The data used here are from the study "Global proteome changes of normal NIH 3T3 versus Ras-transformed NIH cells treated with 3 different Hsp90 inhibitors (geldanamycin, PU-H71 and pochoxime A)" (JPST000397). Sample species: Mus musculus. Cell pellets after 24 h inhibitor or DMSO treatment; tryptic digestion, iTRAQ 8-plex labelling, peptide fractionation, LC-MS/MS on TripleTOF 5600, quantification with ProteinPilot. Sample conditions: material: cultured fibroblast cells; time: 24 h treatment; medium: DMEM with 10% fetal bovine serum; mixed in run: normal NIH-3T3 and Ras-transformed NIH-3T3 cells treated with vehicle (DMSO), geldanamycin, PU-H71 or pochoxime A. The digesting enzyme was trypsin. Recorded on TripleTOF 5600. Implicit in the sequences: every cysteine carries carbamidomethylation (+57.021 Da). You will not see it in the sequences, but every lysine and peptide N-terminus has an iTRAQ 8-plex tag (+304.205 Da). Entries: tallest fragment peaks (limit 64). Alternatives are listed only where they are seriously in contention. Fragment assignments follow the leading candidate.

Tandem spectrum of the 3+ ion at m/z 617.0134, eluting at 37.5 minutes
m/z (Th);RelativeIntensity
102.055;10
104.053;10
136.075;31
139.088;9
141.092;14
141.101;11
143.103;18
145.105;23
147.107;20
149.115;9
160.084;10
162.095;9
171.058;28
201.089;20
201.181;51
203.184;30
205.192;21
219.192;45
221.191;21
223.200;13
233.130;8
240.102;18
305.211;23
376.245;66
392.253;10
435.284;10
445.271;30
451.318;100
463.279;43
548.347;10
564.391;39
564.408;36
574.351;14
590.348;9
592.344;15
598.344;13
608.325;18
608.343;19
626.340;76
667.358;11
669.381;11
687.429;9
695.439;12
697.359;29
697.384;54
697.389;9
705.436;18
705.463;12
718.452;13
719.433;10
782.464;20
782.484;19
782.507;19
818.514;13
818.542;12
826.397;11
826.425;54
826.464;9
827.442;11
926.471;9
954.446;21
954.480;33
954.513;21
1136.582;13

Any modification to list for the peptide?
Modifications to report: none.

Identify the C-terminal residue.
Lysine, K.

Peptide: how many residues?
Residues: 11.

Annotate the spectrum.
  451.32 y1
  564.41 y2
  695.44 y3
  782.48 y4
  376.25 b1
  463.28 b2
  626.34 b3
  697.38 b4
  826.43 b5
  954.48 b6
  445.27 b2-H2O
  608.34 b3-H2O
  1136.58 b8-H2O
  435.28 a2
  598.34 a3
  102.06 imm E
  104.05 imm M
  136.08 imm Y
  305.21 intact tag

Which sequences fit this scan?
{"ASYAEQLSMLK": "99%"}

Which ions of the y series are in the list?
y1, y2, y3 and y4.

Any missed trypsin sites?
Zero missed sites.